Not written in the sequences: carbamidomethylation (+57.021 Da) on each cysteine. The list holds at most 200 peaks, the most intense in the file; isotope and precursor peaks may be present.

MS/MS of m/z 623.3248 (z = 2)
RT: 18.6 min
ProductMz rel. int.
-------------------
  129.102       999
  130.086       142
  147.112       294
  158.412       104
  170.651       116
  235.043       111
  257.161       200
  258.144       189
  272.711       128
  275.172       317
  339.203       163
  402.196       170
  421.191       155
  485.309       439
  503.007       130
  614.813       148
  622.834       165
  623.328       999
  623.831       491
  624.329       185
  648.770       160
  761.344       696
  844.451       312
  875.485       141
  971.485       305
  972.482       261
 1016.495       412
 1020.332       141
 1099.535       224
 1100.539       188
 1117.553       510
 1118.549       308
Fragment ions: 147.112 y1+ +K; 275.172 y2+ +Q; 485.309 y4+ +PL; 844.451 y8+; 1016.495 y10+ +GN[+0.9840]; 1117.553 y11+ +T; 402.196 b4+; 761.344 b8+; 971.485 b10+ +PL; 1099.535 b11+ +Q; 129.102 y1-H2O+; 130.086 y1-NH3+; 257.161 y2-H2O+; 258.144 y2-NH3+; 421.191 b9-NH3++; 614.813 parent-NH3++; 623.328 parent++; 339.203 internal-PLQ; 623.831 parent++ M+1; 624.329 parent++ M+2; 972.482 b10+ M+1; 1100.539 b11+ M+1; 1118.549 y11+ M+1
Sequence: KTGN[+0.9840]STGNPLQK [fairly confident]
PTMs: deamidation on N4; Formula: C51H88N16O20; Matched intensity: 87%; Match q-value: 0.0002

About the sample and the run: This one is from Flavobacterium johnsoniae UW101. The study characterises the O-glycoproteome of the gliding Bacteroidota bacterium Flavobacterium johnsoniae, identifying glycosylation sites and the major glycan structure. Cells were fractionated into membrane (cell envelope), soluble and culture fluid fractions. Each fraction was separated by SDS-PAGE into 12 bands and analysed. Sample conditions: strain: UW101; extract: SDS-PAGE gel bands, trypsin digest. Peptides were produced with trypsin as the protease. Data were collected on Orbitrap Fusion Lumos.